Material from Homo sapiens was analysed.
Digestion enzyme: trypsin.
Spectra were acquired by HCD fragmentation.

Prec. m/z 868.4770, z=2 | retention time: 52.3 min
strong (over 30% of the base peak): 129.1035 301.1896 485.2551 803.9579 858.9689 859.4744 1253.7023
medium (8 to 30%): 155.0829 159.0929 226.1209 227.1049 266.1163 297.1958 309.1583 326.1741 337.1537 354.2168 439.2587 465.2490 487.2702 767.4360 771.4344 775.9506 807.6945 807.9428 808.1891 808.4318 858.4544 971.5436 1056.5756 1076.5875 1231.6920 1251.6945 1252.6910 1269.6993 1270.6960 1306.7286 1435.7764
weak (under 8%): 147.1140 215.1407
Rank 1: Q(+0.98)GPAKPEVLSIQWPGK (probable)
Mods: deamidation on Q1 | Monoisotopic mass: 1734.9305 Da | Explained intensity: 64% | Bonds covered: 6 of 15 | Protein: N-terminal EF-hand calcium-binding protein 1 (NECAB1, Q8N987) | Residues whose order the peaks leave open: G2-K5, P6-V8, L9-Q12, P14-G15
Explained peaks: 129.1035: y1-H2O | 147.1140: y1 | 155.0829: internal GP | 159.0929: W immonium | 226.1209: internal GPA | 227.1049: internal PE | 266.1163: b3-H2O | 297.1958: internal PAK | 301.1896: y3 | 326.1741: internal PEV | 337.1537: b4-H2O | 354.2168: internal GPAK | 439.2587: internal PEVL | 465.2490: b5-H2O | 487.2702: y4 | 803.9579: y15++ | 808.4318: b8 | 859.4744: prec-H2O++ | 1253.7023: y11 | 1435.7764: b13